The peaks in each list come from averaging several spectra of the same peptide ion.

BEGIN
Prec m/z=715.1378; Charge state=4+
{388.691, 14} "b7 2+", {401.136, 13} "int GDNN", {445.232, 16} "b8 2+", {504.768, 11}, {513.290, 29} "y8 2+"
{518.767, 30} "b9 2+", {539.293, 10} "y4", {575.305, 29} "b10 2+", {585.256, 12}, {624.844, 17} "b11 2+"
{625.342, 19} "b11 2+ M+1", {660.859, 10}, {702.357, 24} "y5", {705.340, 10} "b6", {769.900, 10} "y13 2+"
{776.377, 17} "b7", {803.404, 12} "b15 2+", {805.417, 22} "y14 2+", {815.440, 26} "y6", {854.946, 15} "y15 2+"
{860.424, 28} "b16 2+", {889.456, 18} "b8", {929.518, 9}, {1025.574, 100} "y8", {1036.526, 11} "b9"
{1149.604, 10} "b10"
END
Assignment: MVHSLHAIFLVAGDNNIPIIYQVHR, 99%
Modified residues: none
Chemical formula: C131H205N37O33S
Theoretical neutral mass: 2856.5221 Da
Explained intensity: 92%
Cleavages seen: 13 of 24
Order not shown by the fragments: M1-H6, G13-N15, P18-I19, Q22-R25

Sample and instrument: Sample: Zea mays. The method of fragmentation was CID.